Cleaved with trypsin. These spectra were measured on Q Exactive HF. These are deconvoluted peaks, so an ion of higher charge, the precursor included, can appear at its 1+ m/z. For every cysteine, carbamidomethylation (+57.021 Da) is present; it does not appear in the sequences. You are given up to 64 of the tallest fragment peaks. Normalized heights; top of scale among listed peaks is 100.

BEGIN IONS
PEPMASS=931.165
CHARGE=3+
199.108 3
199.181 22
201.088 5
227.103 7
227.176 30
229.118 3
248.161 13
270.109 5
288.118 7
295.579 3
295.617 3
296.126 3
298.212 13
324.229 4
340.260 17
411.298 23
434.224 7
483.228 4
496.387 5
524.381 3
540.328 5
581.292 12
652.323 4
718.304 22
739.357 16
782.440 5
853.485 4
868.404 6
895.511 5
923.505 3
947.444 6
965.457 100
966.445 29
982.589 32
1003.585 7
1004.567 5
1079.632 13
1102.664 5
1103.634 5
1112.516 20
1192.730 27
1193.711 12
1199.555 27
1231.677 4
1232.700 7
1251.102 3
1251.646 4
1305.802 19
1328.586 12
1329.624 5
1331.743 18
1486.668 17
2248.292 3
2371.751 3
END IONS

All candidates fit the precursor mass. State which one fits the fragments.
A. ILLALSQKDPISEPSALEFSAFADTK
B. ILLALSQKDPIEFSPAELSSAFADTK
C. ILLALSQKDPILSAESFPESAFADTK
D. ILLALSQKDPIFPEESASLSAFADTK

Pick C, ILLALSQKDPILSAESFPESAFADTK.

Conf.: firm
Peaks accounted for:
  199.108 int PE-CO
  199.181 a2
  201.088 int AE
  227.103 int PE
  227.176 b2
  248.161 y2
  270.109 int SAE-H2O
  288.118 int SAE
  298.212 int LLA
  324.229 int PIL
  340.260 b3
  411.298 b4
  434.224 y4
  483.228 y9 2+
  496.387 a5
  524.381 b5
  540.328 b10 2+
  581.292 y5
  652.323 y6
  739.357 y7
  868.404 y8
  947.444 y9-H2O
  965.457 y9
  982.589 b9
  1079.632 b10
  1112.516 y10
  1192.730 b11
  1199.555 y11
  1305.802 b12
  1328.586 y12
  1486.668 y14